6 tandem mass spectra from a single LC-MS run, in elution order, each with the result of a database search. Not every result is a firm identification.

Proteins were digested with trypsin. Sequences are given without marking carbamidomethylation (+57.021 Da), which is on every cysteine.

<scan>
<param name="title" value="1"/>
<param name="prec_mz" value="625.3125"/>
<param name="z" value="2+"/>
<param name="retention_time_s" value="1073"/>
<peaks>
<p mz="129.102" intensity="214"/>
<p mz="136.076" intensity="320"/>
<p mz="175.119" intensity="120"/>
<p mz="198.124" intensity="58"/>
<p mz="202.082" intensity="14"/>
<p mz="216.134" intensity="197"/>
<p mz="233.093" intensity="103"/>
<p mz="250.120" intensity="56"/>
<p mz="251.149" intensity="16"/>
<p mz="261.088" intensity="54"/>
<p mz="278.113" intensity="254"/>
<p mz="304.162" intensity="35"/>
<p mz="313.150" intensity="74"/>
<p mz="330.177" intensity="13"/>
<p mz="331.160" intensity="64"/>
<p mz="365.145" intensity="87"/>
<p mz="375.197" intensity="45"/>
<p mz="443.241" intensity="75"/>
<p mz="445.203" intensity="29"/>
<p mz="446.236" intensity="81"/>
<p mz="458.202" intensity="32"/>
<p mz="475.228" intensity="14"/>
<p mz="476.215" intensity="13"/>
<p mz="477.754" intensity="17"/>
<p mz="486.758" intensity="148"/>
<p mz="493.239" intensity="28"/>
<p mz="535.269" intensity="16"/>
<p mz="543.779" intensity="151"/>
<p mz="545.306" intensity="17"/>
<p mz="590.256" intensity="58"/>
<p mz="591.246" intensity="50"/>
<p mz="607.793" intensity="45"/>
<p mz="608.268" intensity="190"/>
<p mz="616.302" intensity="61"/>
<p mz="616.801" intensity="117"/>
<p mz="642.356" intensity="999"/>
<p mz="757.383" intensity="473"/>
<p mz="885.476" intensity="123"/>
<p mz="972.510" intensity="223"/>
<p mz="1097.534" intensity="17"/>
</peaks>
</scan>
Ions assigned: none
Top hit: unknown

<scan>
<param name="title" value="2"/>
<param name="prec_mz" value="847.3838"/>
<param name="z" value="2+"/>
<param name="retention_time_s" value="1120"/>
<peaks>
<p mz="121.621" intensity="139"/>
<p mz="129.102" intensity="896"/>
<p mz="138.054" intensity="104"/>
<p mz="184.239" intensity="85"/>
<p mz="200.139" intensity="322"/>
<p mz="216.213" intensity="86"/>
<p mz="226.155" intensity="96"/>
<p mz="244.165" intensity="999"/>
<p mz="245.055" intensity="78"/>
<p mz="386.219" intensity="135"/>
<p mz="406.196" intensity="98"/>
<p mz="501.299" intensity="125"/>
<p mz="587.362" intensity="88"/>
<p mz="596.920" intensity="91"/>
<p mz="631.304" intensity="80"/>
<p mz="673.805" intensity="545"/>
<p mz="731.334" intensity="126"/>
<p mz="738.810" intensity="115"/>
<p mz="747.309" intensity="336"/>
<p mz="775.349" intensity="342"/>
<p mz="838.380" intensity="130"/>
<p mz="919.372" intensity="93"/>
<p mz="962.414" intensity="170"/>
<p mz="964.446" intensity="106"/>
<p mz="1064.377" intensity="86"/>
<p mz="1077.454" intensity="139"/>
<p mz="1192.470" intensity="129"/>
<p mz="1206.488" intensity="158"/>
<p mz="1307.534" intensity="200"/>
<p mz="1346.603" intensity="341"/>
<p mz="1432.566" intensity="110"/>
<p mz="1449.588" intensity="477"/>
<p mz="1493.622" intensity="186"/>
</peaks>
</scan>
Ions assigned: 244.165 (y_2+); 501.299 (y_4+); 962.414 (y_8+); 1077.454 (y_9+); 1206.488 (y_10+); 1307.534 (y_11+); 1493.622 (y_12+); 747.309 (y_12++); 200.139 (b_2+); 386.219 (b_3+); 731.334 (b_6+); 1192.470 (b_10+); 1449.588 (b_12+); 129.102 (y_1-H2O+); 226.155 (y_2-H2O+); 738.810 (y_12-NH3++); 1432.566 (b_12-NH3+); 838.380 (prec-NH3++)
Top hit: AKWTEDGECDKEPK picked at isotope +1 [99%]
Mods: only the fixed ones
Elemental formula: C71H109N19O27S
Cleavages seen: 7 of 13

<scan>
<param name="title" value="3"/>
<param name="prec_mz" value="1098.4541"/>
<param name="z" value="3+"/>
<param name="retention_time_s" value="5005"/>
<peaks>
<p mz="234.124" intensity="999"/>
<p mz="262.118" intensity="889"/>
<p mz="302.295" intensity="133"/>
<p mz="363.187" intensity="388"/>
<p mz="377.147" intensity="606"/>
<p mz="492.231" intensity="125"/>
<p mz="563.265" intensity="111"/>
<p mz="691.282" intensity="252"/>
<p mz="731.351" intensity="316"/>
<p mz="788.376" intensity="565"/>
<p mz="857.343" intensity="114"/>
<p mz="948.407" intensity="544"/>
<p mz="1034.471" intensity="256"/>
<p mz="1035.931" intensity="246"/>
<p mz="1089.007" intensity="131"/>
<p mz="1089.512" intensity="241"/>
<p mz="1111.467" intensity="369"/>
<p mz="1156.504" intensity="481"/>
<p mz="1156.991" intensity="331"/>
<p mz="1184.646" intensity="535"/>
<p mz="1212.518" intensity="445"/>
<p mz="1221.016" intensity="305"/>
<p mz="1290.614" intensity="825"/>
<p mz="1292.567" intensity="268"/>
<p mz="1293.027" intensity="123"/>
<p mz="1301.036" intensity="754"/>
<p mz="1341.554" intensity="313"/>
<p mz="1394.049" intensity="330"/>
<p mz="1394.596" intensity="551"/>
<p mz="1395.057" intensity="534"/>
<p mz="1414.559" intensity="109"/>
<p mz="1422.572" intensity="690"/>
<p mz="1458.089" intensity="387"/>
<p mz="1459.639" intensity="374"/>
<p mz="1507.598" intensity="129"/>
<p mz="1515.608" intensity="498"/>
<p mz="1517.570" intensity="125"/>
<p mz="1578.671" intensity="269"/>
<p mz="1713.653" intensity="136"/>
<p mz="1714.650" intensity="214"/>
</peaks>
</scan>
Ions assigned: 363.187 (y_3+); 492.231 (y_4+); 563.265 (y_5+); 731.351 (y_7+); 788.376 (y_8+); 948.407 (y_9+); 1111.467 (y_10+); 1212.518 (y_11+); 1341.554 (y_12+); 1713.653 (y_15+); 857.343 (y_15++); 1035.931 (y_18++); 1156.504 (y_21++); 1221.016 (y_22++); 1301.036 (y_23++); 1394.049 (y_24++); 1422.572 (y_25++); 1458.089 (y_26++); 1515.608 (y_27++); 262.118 (b_2+); 377.147 (b_3+); 691.282 (b_6+); 1578.671 (b_14+); 234.124 (a_2+); 1714.650 (y_15+ M+1)
Top hit: NFDAGWCEIGASRNPCDETYCGPAAESEK picked at isotope +2 [99%]
Mods: only the fixed ones
Elemental formula: C136H199N39O51S3
Cleavages seen: 18 of 28

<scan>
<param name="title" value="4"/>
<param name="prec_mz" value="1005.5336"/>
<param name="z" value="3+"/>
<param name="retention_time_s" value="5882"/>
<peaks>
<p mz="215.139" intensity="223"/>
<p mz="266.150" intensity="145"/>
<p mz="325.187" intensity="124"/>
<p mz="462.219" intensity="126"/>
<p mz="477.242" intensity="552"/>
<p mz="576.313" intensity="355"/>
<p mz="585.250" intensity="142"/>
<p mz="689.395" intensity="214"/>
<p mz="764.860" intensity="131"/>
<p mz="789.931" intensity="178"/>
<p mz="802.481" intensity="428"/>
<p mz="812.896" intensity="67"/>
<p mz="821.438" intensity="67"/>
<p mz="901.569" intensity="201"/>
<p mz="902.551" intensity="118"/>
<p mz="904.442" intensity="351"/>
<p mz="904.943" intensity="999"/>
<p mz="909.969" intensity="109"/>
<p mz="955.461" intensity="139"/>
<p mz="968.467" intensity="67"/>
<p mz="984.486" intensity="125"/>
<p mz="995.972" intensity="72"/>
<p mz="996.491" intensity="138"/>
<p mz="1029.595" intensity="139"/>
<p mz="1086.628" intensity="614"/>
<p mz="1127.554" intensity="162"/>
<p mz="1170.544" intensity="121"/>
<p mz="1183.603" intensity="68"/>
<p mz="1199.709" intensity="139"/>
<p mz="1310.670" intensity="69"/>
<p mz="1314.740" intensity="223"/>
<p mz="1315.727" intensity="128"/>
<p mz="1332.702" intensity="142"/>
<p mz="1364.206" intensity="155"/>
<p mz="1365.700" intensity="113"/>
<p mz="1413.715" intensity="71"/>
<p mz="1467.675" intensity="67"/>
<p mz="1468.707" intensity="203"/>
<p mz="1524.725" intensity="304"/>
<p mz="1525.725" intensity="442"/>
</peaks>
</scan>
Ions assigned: 477.242 (y_5+); 576.313 (y_6+); 689.395 (y_7+); 802.481 (y_8+); 1029.595 (y_10+); 1086.628 (y_11+); 1199.709 (y_12+); 1314.740 (y_13+); 1364.206 (y_27++); 955.461 (b_19-NH3++); 325.187 (internal-PVQ)
Top hit: TAIPVQNAM(+15.99)KDAGVTNADLGQVLLVGGSTR picked at isotope +2 [80%]; alternatively TAIP(+15.99)VQNAMKDAGVTNADLGQVLLVGGSTR picked at isotope +2 [5%]

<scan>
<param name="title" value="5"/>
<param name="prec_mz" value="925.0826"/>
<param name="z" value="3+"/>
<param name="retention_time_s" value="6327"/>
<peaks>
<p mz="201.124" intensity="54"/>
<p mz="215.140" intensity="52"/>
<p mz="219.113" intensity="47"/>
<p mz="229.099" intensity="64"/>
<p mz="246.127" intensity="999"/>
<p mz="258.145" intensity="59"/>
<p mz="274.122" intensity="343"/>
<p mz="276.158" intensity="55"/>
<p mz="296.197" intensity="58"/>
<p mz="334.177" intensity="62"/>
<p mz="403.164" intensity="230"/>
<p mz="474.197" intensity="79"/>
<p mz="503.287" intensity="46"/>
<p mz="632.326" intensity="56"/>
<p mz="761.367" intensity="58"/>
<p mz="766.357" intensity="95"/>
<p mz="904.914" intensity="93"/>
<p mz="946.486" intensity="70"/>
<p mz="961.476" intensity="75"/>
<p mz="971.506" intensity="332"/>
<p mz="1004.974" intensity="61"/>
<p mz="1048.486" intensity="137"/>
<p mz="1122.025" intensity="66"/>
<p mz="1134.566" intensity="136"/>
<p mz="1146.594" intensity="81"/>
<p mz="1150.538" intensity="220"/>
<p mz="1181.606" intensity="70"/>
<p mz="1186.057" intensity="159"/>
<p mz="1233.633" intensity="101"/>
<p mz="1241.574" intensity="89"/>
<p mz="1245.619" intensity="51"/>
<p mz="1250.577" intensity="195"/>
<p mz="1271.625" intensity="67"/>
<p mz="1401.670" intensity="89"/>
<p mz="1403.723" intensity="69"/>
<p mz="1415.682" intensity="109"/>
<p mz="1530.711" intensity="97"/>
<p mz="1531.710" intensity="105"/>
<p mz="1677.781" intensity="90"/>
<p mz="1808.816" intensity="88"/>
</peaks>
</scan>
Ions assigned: none
Top hit: no peptide assigned

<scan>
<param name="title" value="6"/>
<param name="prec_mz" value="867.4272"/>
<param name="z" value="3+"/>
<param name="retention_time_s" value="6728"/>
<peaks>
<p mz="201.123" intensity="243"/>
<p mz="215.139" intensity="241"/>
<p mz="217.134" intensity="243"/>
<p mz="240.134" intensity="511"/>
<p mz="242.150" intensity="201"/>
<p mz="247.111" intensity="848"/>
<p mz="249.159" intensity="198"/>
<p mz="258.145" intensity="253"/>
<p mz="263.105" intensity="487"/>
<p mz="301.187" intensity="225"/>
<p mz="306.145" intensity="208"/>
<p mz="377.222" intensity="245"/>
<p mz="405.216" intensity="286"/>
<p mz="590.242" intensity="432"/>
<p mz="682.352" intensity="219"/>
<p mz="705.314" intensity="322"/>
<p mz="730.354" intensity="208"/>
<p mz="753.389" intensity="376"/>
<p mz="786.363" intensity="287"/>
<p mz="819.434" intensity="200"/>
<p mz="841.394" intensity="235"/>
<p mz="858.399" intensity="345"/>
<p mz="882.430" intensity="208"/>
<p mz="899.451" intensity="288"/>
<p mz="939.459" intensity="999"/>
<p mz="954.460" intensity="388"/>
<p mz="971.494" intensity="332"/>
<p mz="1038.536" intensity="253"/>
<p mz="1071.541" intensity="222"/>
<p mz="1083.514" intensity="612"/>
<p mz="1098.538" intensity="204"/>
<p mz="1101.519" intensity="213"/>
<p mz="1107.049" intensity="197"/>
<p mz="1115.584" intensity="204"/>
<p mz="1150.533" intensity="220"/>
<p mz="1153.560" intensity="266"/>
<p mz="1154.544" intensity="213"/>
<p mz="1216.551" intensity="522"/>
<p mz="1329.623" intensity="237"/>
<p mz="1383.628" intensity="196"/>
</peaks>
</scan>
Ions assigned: 301.187 (y_3+); 682.352 (y_6+); 753.389 (y_7+); 882.430 (y_8+); 939.459 (y_9+); 1038.536 (y_10+); 1153.560 (y_11+); 1383.628 (y_13+); 858.399 (b_7+); 971.494 (b_8+); 954.460 (b_8-NH3+); 590.242 (internal-PFTED)
Top hit: QMLQELN(+0.98)IPFTEDVGEAAFYGPK picked at isotope +2 [65%]; alternatively QMLQ(+0.98)ELNIPFTEDVGEAAFYGPK picked at isotope +2 [20%]